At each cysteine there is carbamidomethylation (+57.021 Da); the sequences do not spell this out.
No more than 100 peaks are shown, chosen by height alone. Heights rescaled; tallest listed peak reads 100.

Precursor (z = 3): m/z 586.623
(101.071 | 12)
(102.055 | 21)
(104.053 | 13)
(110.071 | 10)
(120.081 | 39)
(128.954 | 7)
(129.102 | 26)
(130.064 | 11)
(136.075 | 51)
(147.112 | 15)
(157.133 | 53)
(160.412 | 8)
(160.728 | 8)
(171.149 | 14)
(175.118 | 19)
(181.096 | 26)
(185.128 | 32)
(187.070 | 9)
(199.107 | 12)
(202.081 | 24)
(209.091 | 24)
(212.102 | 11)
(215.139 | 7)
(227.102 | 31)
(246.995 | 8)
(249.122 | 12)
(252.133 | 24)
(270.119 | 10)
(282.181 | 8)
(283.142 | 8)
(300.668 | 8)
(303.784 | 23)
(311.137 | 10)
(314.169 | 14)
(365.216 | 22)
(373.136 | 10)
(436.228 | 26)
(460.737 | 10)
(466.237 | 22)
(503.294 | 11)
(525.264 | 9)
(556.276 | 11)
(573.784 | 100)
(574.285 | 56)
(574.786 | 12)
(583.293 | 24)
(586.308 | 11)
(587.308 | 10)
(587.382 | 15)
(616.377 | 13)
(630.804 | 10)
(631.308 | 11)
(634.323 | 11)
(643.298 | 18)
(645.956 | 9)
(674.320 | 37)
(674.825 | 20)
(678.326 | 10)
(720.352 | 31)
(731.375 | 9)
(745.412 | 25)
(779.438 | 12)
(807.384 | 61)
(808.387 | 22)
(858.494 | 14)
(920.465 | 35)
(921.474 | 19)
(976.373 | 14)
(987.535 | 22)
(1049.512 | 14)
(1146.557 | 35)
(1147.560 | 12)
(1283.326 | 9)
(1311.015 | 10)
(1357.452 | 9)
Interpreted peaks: y1 +R at 175.118, y3 +FN at 436.228, y4 +F at 583.293, y5 +H at 720.352, y6 +S at 807.384, y7 +I at 920.465, y7++ at 460.737, y8 +E at 1049.512, y8++ at 525.264, y9 +P at 1146.557, y9++ at 573.784, y10++ +N at 630.804, y11++ +S at 674.320, b2 +EP at 227.102, b2-H2O at 209.091, a1 at 102.055, a2 at 199.107, int(AL-CO) at 157.133, int(AL) at 185.128, int(SN) at 202.081, int(NP) at 212.102, int(PAL) at 282.181, imm H at 110.071, imm F at 120.081, y9++ 13C at 574.285, y9++ 13C2 at 574.786, y10++ 13C at 631.308, y11++ 13C at 674.825, y6 13C at 808.387, y7 13C at 921.474, y9 13C at 1147.560
ID: EPALSNPEISHFFNR
Match confidence: 0.99
Modifications: none
Elemental formula: C79H116N22O24
Explained intensity: 57%
Cleavages seen: 11 of 14
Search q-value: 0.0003

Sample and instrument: The analysed material came from Actinia fragacea. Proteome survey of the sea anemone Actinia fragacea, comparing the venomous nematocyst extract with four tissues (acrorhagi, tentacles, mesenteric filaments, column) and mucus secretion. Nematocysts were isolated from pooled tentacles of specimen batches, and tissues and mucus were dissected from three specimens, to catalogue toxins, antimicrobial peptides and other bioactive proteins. The sample: extract: SDT buffer protein extract, trypsin digest. The peptides result from digestion with trypsin. For these measurements the instrument was Q Exactive HF and fragmentation was done by HCD.